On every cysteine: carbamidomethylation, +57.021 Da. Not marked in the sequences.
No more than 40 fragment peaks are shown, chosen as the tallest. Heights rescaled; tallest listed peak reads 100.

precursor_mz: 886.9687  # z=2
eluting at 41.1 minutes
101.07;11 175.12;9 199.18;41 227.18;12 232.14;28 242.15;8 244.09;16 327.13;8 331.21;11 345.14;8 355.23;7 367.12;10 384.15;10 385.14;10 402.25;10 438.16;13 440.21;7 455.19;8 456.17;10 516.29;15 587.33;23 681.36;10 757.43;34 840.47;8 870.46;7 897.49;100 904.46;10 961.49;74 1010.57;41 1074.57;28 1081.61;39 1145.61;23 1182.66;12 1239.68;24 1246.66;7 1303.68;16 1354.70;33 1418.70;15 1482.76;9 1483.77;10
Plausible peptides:
* LIQDGTAIGM[Oxidation]GLANAVGR (confident)
Calculated monoisotopic mass: 1771.9251 Da; Explained intensity: 89%; Cleavages seen: 15 of 17; Neutral mass: 1771.923 Da
Explained peaks:
mz,ion
101.07,imm. Q
175.12,y1
199.18,a2
227.18,b2
232.14,y2
242.15,internal-IQ
244.09,internal-QD
331.21,y3
345.14,internal-DGTA
355.23,b3
402.25,y4
516.29,y5
587.33,y6
681.36,b7-H2O
757.43,y8
840.47,y9-CH4SO
897.49,y10-CH4SO
904.46,y9
961.49,y10
1010.57,y11-CH4SO
1074.57,y11
1081.61,y12-CH4SO
1145.61,y12
1182.66,y13-CH4SO
1239.68,y14-CH4SO
1246.66,y13
1303.68,y14
1354.70,y15-CH4SO
1418.70,y15
1482.76,y16-CH4SO
1483.77,y16-CH4SO 13C

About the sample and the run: The specimen is from Prevotella intermedia ATCC 25611 = DSM 20706. Sample details: strain: ATCC 25611. The proteins were cleaved with trypsin. The data come from Orbitrap Fusion Lumos.